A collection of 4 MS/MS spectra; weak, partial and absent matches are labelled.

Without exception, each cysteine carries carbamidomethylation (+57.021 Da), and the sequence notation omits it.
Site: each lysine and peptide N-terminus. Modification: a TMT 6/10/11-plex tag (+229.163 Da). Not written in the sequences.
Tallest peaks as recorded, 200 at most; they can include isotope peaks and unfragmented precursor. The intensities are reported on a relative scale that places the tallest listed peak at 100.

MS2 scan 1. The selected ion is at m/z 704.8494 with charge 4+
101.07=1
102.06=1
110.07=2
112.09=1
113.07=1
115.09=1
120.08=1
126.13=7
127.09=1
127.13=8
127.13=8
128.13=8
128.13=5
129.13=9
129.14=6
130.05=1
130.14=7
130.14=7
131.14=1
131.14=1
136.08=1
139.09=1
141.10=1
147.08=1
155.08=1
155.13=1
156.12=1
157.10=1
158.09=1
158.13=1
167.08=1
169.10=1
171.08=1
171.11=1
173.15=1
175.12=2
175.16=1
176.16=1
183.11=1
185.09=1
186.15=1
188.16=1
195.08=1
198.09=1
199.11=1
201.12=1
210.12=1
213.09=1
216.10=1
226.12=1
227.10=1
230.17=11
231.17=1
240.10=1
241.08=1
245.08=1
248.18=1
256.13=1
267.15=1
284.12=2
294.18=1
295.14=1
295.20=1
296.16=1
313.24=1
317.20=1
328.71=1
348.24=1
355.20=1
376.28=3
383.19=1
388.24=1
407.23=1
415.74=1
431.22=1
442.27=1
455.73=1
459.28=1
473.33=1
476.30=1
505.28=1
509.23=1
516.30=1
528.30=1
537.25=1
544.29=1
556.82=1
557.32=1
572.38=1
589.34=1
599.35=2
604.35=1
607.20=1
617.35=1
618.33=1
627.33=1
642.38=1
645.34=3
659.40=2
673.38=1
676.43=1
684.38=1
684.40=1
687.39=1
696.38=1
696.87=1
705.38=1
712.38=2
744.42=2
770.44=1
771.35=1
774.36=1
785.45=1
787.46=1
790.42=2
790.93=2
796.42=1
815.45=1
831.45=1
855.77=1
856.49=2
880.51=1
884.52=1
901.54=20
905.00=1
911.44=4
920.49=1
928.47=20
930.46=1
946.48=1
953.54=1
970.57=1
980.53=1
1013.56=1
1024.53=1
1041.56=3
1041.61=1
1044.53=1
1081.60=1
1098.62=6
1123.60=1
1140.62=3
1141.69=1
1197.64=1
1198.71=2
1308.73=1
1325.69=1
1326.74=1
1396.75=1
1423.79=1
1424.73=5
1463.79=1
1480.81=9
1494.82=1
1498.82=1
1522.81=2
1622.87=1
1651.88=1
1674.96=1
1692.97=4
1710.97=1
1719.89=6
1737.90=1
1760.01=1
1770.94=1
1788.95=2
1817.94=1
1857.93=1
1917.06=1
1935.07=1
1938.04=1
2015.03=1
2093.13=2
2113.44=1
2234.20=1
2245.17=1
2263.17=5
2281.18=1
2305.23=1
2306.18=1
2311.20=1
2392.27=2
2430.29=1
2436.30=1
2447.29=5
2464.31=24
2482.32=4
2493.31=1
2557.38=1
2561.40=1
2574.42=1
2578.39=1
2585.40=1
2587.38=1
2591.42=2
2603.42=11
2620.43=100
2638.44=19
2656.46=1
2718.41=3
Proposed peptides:
1. S(ph)AASREDLVGPEVGAS(ph)PQSGRK [80%]
2. SAAS(ph)REDLVGPEVGAS(ph)PQSGRK [15%]
The site of the modification is ambiguous.
Protein match: Ras-specific guanine nucleotide-releasing factor RalGPS2 (RALGPS2, Q86X27)
Protein's organism: Homo sapiens
Annotation for the leading candidate: 101.07 is imm(Q), 102.06 is imm(E), 112.09 is imm(R-NH3), 126.13 is reporter, 127.13 is reporter, 127.13 is reporter, 128.13 is reporter, 128.13 is reporter, 129.13 is reporter, 129.14 is reporter, 130.14 is reporter, 130.14 is reporter, 131.14 is reporter, 131.14 is reporter, 230.17 is intact tag, 231.17 is intact tag M+1, 284.12 is int(GPE), 295.20 is y3(2+), 376.28 is y1, 383.19 is int(VGPE), 407.23 is b6-H3PO4(2+), 442.27 is y6-H2O(2+), 528.30 is b4-H3PO4, 572.38 is y3-NH3, 599.35 is y10-H3PO4(2+), 659.40 is y4-NH3, 676.43 is y4, 684.40 is b5-H3PO4, 712.38 is b12-H3PO4(2+), 787.46 is y5-NH3, 790.42 is b14-H3PO4(2+), 884.52 is y6-NH3, 901.54 is y6, 928.47 is b7-H3PO4, 970.57 is y7-H3PO4, 1041.56 is b8-H3PO4, 1041.61 is y8-H3PO4, 1098.62 is y9-H3PO4, 1140.62 is b9-H3PO4, 1197.64 is b10-H3PO4, 1326.74 is y11-H3PO4, 1423.79 is y12-H3PO4, 1424.73 is y11, 1480.81 is y13-H3PO4, 1522.81 is b13-H3PO4, 1692.97 is y15-H3PO4, 2093.13 is y18-H3PO4

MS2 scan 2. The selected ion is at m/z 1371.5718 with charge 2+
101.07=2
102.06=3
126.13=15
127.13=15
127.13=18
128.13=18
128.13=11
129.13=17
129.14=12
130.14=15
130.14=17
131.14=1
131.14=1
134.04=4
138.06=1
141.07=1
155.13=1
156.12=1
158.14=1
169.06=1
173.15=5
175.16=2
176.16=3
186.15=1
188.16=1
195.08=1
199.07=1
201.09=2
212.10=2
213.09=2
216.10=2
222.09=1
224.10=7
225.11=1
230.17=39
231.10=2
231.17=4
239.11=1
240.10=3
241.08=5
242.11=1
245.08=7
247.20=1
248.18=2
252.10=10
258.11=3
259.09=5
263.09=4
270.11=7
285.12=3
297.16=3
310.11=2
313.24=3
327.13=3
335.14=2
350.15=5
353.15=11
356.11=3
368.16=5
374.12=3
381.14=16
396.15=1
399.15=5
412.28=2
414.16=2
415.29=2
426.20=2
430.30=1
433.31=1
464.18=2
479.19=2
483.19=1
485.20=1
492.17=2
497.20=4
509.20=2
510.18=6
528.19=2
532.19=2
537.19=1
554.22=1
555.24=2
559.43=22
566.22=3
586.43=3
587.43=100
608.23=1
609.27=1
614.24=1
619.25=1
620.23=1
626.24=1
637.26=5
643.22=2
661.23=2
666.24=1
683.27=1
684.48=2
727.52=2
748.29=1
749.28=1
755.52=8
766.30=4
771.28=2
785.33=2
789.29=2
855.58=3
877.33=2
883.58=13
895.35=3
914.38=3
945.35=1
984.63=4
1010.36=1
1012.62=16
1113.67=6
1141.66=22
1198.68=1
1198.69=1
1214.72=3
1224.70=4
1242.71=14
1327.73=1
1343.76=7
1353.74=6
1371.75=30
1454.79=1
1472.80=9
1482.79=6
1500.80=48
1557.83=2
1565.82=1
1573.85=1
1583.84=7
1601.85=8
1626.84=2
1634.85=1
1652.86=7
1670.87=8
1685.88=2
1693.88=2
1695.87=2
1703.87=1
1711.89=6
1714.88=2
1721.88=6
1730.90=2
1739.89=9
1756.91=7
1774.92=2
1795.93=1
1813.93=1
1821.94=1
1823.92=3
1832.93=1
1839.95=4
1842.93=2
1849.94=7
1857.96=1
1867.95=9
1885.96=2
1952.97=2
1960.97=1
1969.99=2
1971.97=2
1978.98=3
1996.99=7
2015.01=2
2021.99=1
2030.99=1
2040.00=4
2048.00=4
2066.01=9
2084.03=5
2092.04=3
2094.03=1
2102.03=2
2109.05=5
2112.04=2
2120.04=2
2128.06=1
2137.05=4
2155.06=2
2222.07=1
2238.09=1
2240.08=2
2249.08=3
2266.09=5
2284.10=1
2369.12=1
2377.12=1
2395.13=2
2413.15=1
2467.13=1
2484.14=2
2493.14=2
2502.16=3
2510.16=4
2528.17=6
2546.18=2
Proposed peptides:
1. KPAQEETEETS(ph)SQES(ph)AEED [75%]
2. KPAQEETEETSS(ph)QES(ph)AEED [15%]
3. KPAQEETEETS(ph)S(ph)QESAEED [5%]
The site of the modification is ambiguous.
Protein match: High mobility group protein HMGI-C (HMGA2, P52926)
Protein's organism: Homo sapiens
Annotation for the leading candidate: 101.07 is imm(Q), 102.06 is imm(E), 126.13 is reporter, 127.13 is reporter, 127.13 is reporter, 128.13 is reporter, 128.13 is reporter, 129.13 is reporter, 129.14 is reporter, 130.14 is reporter, 130.14 is reporter, 131.14 is reporter, 131.14 is reporter, 134.04 is y1, 201.09 is int(AE), 213.09 is int(ET-H2O), 216.10 is int(SQ), 230.17 is intact tag, 231.10 is int(ET), 231.17 is intact tag M+1, 240.10 is int(QE-H2O), 241.08 is int(EE-H2O), 245.08 is y2-H2O, 258.11 is int(QE), 259.09 is int(EE), 263.09 is y2, 297.16 is int(PAQ), 374.12 is y3-H2O, 426.20 is int(PAQE), 532.19 is y5-H3PO4, 555.24 is int(PAQEE), 559.43 is a1, 587.43 is b1, 661.23 is y6-H3PO4, 684.48 is b2, 727.52 is a3, 755.52 is b3, 789.29 is y7-H3PO4, 855.58 is a4, 883.58 is b4, 984.63 is a5, 1012.62 is b5, 1113.67 is a6, 1141.66 is b6, 1214.72 is a7, 1224.70 is b7-H2O, 1242.71 is b7, 1353.74 is b8-H2O, 1472.80 is a9, 1482.79 is b9-H2O, 1500.80 is b9, 1573.85 is a10, 1583.84 is b10-H2O, 1601.85 is b10, 1670.87 is b11-H3PO4, 1885.96 is b13-H3PO4, 2015.01 is b14-H3PO4

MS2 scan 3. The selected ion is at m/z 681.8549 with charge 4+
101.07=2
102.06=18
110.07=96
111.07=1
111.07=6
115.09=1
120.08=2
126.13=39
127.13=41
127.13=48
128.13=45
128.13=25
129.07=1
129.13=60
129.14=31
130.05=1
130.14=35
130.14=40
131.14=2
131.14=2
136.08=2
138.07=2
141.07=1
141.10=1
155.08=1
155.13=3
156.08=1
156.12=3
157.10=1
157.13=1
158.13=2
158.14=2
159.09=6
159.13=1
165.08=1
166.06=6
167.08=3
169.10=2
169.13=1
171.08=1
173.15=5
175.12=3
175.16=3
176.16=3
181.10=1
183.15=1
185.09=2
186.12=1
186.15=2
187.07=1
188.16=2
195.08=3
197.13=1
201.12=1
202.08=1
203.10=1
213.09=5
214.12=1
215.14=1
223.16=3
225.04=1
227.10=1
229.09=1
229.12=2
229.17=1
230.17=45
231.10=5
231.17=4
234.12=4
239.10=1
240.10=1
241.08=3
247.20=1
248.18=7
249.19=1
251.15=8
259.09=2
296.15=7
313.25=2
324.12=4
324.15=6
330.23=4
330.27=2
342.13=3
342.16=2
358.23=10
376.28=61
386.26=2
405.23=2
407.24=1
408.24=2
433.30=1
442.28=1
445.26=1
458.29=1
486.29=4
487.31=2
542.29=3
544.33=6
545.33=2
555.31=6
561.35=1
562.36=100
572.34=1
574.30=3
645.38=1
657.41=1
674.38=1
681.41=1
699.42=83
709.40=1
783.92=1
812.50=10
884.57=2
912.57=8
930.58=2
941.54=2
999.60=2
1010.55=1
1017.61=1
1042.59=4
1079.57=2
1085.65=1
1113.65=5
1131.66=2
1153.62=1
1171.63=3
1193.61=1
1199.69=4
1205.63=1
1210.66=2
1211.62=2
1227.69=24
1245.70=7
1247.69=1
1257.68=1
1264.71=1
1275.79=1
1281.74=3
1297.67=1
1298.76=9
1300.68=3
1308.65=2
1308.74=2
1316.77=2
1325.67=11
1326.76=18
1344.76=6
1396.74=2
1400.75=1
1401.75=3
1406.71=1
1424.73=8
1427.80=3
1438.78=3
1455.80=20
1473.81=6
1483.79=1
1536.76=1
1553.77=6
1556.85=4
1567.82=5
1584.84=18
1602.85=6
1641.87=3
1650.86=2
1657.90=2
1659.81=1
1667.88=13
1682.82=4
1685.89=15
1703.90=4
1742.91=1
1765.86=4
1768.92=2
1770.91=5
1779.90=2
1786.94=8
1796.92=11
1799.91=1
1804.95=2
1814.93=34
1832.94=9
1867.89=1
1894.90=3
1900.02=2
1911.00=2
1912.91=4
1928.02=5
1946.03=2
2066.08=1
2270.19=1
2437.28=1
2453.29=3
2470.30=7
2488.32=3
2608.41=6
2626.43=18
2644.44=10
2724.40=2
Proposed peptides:
1. QQS(ph)KSNNVEETEIHWK [95%]
2. QQSKS(ph)NNVEETEIHWK [5%]
The site of the modification is ambiguous.
Monoisotopic mass: 2723.3888 Da
Precursor error: +0.6 ppm
Protein match: Protein TASOR (TASOR, Q9UK61)
Protein's organism: Homo sapiens
Annotation for the leading candidate: 101.07 is imm(Q), 102.06 is imm(E), 110.07 is imm(H), 111.07 is imm(H) M+1, 126.13 is reporter, 127.13 is reporter, 127.13 is reporter, 128.13 is reporter, 128.13 is reporter, 129.13 is reporter, 129.14 is reporter, 130.14 is reporter, 130.14 is reporter, 131.14 is reporter, 131.14 is reporter, 159.09 is imm(W), 186.12 is int(NV-CO), 201.12 is int(VE-CO), 202.08 is int(SN), 203.10 is int(ET-CO), 213.09 is int(ET-H2O), 214.12 is int(NV), 223.16 is int(IH-CO), 229.09 is int(NN), 229.12 is int(VE), 230.17 is intact tag, 231.10 is int(ET), 231.17 is intact tag M+1, 241.08 is int(EE-H2O), 251.15 is int(IH), 259.09 is int(EE), 296.15 is int(HW-CO), 324.15 is int(HW), 330.23 is a1, 358.23 is b1, 376.28 is y1, 458.29 is a2, 486.29 is b2, 555.31 is b3-H3PO4, 562.36 is y2, 681.41 is y3-H2O, 699.42 is y3, 812.50 is y4, 912.57 is b4-H3PO4, 941.54 is y5, 999.60 is b5-H3PO4, 1010.55 is b4, 1042.59 is y6, 1079.57 is b5-H2O, 1113.65 is b6-H3PO4, 1153.62 is y7-H2O, 1171.63 is y7, 1193.61 is b6-H2O, 1211.62 is b6, 1227.69 is b7-H3PO4, 1297.67 is a7, 1300.68 is y8, 1308.65 is b7-NH3, 1325.67 is b7, 1326.76 is b8-H3PO4, 1396.74 is a8, 1406.71 is b8-H2O, 1424.73 is b8, 1455.80 is b9-H3PO4, 1536.76 is b9-NH3, 1553.77 is b9, 1584.84 is b10-H3PO4, 1682.82 is b10, 1685.89 is b11-H3PO4, 1765.86 is b11-H2O, 1814.93 is b12-H3PO4, 1894.90 is b12-H2O, 1912.91 is b12, 1928.02 is b13-H3PO4, 2724.40 is precursor

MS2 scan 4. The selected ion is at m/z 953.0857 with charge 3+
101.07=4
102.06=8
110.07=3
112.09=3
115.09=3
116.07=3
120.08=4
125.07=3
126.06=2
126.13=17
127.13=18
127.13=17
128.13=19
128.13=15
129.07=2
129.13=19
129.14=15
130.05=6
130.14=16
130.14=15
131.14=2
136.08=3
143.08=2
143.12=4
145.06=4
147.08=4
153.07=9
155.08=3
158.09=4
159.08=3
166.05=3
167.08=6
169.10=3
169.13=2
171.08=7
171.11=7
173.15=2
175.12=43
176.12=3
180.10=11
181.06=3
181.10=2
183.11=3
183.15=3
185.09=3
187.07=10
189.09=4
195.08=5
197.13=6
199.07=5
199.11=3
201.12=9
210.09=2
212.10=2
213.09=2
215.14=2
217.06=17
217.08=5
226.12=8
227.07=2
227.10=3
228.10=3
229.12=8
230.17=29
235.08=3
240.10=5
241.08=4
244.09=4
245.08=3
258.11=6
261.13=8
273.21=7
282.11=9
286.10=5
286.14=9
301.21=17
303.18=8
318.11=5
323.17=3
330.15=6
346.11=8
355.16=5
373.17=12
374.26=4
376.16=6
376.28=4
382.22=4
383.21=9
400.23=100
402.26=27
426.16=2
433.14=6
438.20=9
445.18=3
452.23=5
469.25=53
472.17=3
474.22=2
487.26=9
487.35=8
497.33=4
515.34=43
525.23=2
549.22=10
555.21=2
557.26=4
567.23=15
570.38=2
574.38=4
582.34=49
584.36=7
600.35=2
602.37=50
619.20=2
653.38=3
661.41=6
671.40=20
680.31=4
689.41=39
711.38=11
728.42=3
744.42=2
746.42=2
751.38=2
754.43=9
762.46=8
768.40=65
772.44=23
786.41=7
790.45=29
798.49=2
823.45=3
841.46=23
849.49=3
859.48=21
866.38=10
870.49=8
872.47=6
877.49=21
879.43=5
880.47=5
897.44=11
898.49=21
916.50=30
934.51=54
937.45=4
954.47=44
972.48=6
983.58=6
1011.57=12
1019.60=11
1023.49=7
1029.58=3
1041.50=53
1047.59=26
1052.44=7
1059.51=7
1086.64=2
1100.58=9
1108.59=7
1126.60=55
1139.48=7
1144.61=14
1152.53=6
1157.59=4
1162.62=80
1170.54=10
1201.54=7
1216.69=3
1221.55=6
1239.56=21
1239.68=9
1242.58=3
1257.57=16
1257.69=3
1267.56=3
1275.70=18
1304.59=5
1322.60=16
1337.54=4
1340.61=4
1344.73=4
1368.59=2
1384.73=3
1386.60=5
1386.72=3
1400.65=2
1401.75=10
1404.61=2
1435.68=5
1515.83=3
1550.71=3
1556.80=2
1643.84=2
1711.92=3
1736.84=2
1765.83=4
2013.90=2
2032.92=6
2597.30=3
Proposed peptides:
1. ATLSSTSGLDLM(ox)S(ph)ESGEGEIS(ph)PQR [99%]
Monoisotopic mass: 2856.2340 Da
Precursor error: +0.4 ppm
Protein match: LIM domain only protein 7 (LMO7, Q8WWI1)
Protein's organism: Homo sapiens
Annotation: 101.07 is imm(Q), 102.06 is imm(E), 112.09 is imm(R-NH3), 126.13 is reporter, 127.13 is reporter, 127.13 is reporter, 128.13 is reporter, 128.13 is reporter, 129.13 is reporter, 129.14 is reporter, 130.14 is reporter, 130.14 is reporter, 131.14 is reporter, 143.12 is int(GL-CO), 145.06 is int(SG), 158.09 is y1-NH3, 159.08 is int(GE-CO), 171.08 is int(ST-H2O), 171.11 is int(GL), 175.12 is y1, 176.12 is y1 M+1, 183.11 is int(LS-H2O), 187.07 is int(GE), 189.09 is int(ST), 197.13 is int(TL-H2O), 199.07 is int(ES-H2O), 201.12 is int(LS), 215.14 is int(TL), 217.08 is int(ES), 226.12 is int(PQ), 229.12 is int(LD), 230.17 is intact tag, 244.09 is int(GEG), 261.13 is int(LM(ox)), 273.21 is a1, 286.14 is int(GLD), 301.21 is b1, 303.18 is y2, 373.17 is int(SGLD), 374.26 is a2, 376.16 is int(DLM(ox)), 382.22 is y3-H2O, 383.21 is y3-NH3, 400.23 is y3, 402.26 is b2, 469.25 is y4-H3PO4, 487.35 is a3, 497.33 is b3-H2O, 515.34 is b3, 549.22 is y4-H2O, 567.23 is y4, 574.38 is a4, 582.34 is y5-H3PO4, 584.36 is b4-H2O, 602.37 is b4, 661.41 is a5, 671.40 is b5-H2O, 680.31 is y5, 689.41 is b5, 711.38 is y6-H3PO4, 762.46 is a6, 768.40 is y7-H3PO4, 772.44 is b6-H2O, 790.45 is b6, 849.49 is a7, 859.48 is b7-H2O, 866.38 is y7, 877.49 is b7, 897.44 is y8-H3PO4, 916.50 is b8-H2O, 934.51 is b8, 1019.60 is a9, 1029.58 is b9-H2O, 1041.50 is y10-H3PO4, 1047.59 is b9, 1052.44 is y9, 1139.48 is y10, 1144.61 is b10-H2O, 1162.62 is b10, 1170.54 is y11-H3PO4, 1257.69 is b11-H2O, 1275.70 is b11, 1337.54 is y12-H3PO4

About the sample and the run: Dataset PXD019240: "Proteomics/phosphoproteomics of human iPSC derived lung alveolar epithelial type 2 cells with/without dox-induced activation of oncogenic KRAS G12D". Species sampled: Homo sapiens. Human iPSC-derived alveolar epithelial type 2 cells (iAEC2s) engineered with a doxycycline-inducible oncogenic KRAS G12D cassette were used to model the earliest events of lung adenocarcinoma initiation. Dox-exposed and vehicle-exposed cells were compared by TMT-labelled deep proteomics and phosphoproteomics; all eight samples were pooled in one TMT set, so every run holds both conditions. Digestion protease: trypsin. The mass spectrometer was Q Exactive HF-X. Fragments with a clear isotope pattern were recalculated as singly charged ions.